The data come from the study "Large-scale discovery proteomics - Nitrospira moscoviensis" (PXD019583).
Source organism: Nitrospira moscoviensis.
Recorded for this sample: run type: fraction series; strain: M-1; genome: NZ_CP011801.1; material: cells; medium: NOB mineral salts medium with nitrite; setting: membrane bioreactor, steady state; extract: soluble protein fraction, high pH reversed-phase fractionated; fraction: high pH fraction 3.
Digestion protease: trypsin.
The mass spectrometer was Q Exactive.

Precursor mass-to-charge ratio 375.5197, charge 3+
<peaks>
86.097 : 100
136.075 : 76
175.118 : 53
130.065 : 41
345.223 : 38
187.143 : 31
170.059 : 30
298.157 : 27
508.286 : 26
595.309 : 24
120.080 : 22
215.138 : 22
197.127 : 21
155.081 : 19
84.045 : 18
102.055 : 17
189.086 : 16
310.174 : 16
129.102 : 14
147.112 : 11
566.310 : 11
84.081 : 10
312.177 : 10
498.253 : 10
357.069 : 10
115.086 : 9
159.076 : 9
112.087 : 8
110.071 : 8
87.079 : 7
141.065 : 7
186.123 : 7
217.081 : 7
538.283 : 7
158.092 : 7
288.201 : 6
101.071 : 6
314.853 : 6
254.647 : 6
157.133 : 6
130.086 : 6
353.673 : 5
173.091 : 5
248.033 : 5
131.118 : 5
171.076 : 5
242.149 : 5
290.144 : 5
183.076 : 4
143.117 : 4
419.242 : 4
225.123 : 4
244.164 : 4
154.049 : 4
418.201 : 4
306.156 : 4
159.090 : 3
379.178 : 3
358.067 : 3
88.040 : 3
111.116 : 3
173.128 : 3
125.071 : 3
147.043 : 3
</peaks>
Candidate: EALSEPWHR
ID confidence: 95%
Other possibilities: none
Mods: none | Chemical formula: C50H73N15O15 | Calculated monoisotopic mass: 1123.5411 Da | Error: -3.4 ppm | Bonds covered: 4 of 8 | Observed mass: 1123.537 Da | Order taken from the database: E1-E5
Fragment matches:
84.045 imm. E-H2O
86.097 imm. L/I
102.055 a_1
110.071 imm. H
112.087 imm. R-NH3
158.092 y_1-NH3
159.090 imm. W
173.091 a_2
175.118 y_1
183.076 b_2-H2O
298.157 y_4 2+
312.177 y_2
353.673 y_5-H2O 2+
498.253 y_3
595.309 y_4